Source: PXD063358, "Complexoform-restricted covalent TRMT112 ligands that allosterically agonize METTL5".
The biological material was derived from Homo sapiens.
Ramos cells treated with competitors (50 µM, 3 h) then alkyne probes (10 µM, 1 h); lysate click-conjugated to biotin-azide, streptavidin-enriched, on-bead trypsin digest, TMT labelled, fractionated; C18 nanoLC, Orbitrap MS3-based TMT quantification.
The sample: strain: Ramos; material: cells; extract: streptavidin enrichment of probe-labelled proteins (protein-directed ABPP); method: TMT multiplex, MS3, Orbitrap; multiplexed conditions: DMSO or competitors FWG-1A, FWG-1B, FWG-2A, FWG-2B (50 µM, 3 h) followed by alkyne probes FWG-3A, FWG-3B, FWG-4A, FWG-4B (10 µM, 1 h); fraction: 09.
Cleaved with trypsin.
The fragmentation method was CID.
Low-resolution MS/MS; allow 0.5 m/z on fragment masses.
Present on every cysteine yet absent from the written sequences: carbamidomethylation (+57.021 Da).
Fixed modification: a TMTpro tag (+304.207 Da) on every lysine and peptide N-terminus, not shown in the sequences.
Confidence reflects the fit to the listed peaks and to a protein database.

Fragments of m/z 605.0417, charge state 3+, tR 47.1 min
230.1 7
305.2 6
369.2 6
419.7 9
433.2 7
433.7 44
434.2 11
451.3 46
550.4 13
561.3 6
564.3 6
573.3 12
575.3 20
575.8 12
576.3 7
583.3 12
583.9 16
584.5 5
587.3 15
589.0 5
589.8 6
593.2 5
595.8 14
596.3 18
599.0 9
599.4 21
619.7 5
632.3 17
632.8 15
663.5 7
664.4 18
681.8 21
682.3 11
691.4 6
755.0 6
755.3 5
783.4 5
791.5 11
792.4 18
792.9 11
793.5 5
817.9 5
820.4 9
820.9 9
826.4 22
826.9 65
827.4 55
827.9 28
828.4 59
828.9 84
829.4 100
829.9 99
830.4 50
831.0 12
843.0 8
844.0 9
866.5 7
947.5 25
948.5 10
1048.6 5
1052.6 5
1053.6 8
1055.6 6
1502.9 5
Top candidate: KEPWNVK
Confidence in the match: almost certain
PTMs: only the fixed ones; Elemental formula: C66[13C]21H140N14[15N]6O20; Theoretical neutral mass: 1812.1079 Da; Mass error: -2.6 ppm; Share of listed intensity explained: 21%; Neutral mass: 1812.103 Da; Residues the ladder does not order: P3-W4
Labelled peaks: y1 +K at 451.3, y2 +V at 550.4, y3 +N at 664.4, y5 +PW at 947.5, b1^2 +K at 369.2, b2 +E at 866.5, b2^2 at 433.7, b4^2 +PW at 575.3, b5^2 +N at 632.3, b6^2 +V at 681.8, prec-H2O^3 at 599.4, y5 M+1 at 948.5